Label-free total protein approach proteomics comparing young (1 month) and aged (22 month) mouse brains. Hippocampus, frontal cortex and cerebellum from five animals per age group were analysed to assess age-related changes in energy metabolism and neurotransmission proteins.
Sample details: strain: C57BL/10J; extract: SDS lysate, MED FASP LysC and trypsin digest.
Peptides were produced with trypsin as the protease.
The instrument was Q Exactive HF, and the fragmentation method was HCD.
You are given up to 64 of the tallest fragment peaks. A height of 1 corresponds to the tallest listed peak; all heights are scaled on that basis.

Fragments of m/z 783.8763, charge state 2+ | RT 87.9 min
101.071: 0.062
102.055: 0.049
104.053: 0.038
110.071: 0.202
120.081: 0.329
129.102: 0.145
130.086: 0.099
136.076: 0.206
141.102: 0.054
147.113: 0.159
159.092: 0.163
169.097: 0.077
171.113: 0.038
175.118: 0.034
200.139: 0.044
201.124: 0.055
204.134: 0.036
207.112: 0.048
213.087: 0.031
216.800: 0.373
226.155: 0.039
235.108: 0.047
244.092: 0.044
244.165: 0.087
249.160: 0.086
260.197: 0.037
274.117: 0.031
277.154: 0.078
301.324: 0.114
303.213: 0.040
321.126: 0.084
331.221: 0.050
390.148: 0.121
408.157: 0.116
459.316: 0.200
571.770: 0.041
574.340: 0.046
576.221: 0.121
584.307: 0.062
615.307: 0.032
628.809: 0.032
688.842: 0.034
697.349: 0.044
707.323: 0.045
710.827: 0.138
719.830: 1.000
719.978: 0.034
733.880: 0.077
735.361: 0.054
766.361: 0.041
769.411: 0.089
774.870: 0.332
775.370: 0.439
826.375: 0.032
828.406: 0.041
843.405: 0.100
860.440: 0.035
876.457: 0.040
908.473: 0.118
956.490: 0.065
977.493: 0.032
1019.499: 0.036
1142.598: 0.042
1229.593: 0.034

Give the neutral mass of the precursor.
M = (m/z − 1.00728) × 2 = 1565.738 Da.

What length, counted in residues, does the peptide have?
Residue count: 12.

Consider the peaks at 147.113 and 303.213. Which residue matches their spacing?
Peak-to-peak difference 156.100; matches arginine (R), residue mass 156.101.

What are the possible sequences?
[Acetyl]-MFSWLGNDDRRK (prob. 0.99)

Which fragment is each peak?
y1 = 147.113, y2 = 303.213, y3 = 459.316, y4 = 574.340, y7 = 860.440, y11^2 = 697.349, b2 = 321.126, b3 = 408.157, b5 = 707.323, b11^2 = 710.827, y1-H2O = 129.102, y1-NH3 = 130.086, y7-NH3 = 843.405, y8-NH3 = 956.490, y10-NH3 = 1229.593, y10-NH3^2 = 615.307, y11-NH3^2 = 688.842, b3-H2O = 390.148, b4-H2O = 576.221, precursor-H2O^2 = 774.870, precursor-NH3^2 = 775.370, int(LG) = 171.113, int(FS-CO) = 207.112, int(FS) = 235.108, int(SW) = 274.117, imm. M = 104.053, imm. F = 120.081, imm. W = 159.092